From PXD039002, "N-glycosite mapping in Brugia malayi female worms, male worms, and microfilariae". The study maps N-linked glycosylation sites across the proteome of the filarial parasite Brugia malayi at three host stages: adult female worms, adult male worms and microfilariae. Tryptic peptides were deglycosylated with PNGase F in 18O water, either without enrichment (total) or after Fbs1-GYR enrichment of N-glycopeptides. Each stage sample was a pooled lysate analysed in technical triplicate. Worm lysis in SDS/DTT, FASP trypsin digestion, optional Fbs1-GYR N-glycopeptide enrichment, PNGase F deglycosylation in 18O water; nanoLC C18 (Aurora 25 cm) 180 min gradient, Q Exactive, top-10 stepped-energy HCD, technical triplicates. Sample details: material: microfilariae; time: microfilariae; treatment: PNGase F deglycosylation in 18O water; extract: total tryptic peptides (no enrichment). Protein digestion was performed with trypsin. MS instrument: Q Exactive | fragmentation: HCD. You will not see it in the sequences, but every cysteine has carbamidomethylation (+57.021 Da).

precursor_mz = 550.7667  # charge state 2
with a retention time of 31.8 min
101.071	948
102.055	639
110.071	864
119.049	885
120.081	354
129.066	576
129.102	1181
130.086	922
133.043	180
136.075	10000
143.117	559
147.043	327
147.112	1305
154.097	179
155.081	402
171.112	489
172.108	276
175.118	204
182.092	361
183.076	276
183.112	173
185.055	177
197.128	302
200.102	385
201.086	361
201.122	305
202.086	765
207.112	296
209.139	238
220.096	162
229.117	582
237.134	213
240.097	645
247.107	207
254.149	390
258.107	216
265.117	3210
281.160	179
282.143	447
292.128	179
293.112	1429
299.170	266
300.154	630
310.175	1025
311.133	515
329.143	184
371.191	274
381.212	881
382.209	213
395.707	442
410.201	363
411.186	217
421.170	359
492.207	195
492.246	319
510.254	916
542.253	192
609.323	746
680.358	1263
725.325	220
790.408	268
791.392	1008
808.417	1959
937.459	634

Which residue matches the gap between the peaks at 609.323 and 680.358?
The spacing of 71.035 matches alanine (A), whose residue mass is 71.037.

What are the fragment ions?
y1 = 147.112 | y2 = 310.175 | y3 = 381.212 | y4 = 510.254 | y5 = 609.323 | y6 = 680.358 | y7 = 808.417 | y8 = 937.459 | b2 = 293.112 | b3 = 421.170 | b4 = 492.207 | y1-H2O = 129.102 | y1-NH3 = 130.086 | y4-H2O = 492.246 | y7-H2O = 790.408 | y7-NH3 = 791.392 | y7-H2O 2+ = 395.707 | a2 = 265.117 | parent-NH3 2+ = 542.253 | internal AV-CO = 143.117 | internal AV = 171.112 | internal QA-CO = 172.108 | internal EA-H2O = 183.076 | internal QA = 200.102 | internal EA = 201.086 | internal VE-CO = 201.122 | internal VE = 229.117 | internal EQ-H2O = 240.097 | internal EQ = 258.107 | internal AVE-H2O = 282.143 | internal QAV = 299.170 | internal AVE = 300.154 | internal EQA-H2O = 311.133 | internal EQA = 329.143 | internal AVEA = 371.191 | imm. Q = 101.071 | imm. E = 102.055 | imm. Y = 136.075

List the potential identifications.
{"YEQAVEAYK": "99%"}

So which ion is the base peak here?
m/z 136.075 is labelled imm. Y, which refers to the immonium ion of tyrosine.

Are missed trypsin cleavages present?
Zero.